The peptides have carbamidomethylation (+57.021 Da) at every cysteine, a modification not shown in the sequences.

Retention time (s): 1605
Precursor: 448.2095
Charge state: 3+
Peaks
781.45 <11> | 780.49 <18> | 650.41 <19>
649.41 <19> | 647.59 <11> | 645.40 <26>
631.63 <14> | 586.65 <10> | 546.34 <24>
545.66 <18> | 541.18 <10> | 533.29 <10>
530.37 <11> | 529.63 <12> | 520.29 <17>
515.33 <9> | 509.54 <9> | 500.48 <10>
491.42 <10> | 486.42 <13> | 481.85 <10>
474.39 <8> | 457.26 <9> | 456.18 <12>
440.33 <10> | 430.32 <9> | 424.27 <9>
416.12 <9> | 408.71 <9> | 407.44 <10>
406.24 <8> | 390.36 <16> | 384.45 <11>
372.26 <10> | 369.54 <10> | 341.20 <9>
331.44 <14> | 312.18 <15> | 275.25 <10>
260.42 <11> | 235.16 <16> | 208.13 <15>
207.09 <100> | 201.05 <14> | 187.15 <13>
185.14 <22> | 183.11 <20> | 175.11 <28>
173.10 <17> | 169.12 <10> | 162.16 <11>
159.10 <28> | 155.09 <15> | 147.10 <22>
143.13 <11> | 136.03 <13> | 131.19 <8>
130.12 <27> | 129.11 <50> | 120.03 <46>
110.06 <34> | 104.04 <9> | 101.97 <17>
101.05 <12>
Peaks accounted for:
147.10  y1 +K
275.25  y2 +K
406.24  y3 +M
520.29  y4 +N
649.41  y5 +E
780.49  y6 +M
235.16  b2 +SF
129.11  y1-H2O
207.09  a2
104.04  Imm-M
120.03  Imm-F
781.45  y6 M+1
Likeliest peptide: SFQAEMENMKK (confident)
PTMs: none | Molecular formula: C56H91N15O19S2 | Theoretical neutral mass: 1341.6057 Da | Error: +0.7 ppm | Bonds covered: 7 of 10 | Source protein: Uncharacterized protein (TGME49_244470, S8GFE9)

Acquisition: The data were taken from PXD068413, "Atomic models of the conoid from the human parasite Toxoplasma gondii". Organism of origin: Toxoplasma gondii. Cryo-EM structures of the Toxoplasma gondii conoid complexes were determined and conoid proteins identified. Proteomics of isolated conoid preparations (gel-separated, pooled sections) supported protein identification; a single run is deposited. Peptides were generated by digestion with trypsin. Spectra were acquired on Orbitrap Eclipse. Fragment masses are of low resolution, good to about 0.5 m/z.